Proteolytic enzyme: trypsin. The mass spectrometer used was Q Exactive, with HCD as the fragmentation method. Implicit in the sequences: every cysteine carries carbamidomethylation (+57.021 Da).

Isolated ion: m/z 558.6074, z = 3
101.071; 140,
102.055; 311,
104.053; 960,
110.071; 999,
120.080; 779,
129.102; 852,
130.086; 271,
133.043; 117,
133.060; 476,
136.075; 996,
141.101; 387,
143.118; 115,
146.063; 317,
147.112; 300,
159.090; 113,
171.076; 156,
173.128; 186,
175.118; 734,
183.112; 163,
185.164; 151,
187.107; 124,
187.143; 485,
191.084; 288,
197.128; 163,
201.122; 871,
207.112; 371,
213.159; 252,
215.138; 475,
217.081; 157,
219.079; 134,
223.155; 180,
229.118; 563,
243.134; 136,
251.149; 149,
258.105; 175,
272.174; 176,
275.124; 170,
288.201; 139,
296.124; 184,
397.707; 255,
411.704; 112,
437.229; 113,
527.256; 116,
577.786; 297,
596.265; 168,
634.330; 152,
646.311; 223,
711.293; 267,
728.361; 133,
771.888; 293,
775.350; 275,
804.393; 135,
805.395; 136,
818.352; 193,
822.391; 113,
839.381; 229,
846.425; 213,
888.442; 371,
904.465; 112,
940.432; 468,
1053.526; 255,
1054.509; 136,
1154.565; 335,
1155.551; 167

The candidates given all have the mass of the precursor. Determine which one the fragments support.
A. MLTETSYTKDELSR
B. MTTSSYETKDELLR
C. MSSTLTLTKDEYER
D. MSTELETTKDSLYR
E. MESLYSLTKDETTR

It is C, MSSTLTLTKDEYER. Ion types: b and y; matched: 2 for A, 3 for B, 13 for C, 4 for D and 4 for E.

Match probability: 0.99
Identified fragments:
* 102.055 = immonium E
* 104.053 = immonium M
* 136.075 = immonium Y
* 175.118 = y1
* 191.084 = a2
* 219.079 = b2
* 527.256 = y8++
* 577.786 = y9++
* 596.265 = y4
* 634.330 = y10++
* 711.293 = y5
* 728.361 = y12++
* 771.888 = y13++
* 839.381 = y6
* 940.432 = y7
* 1053.526 = y8
* 1154.565 = y9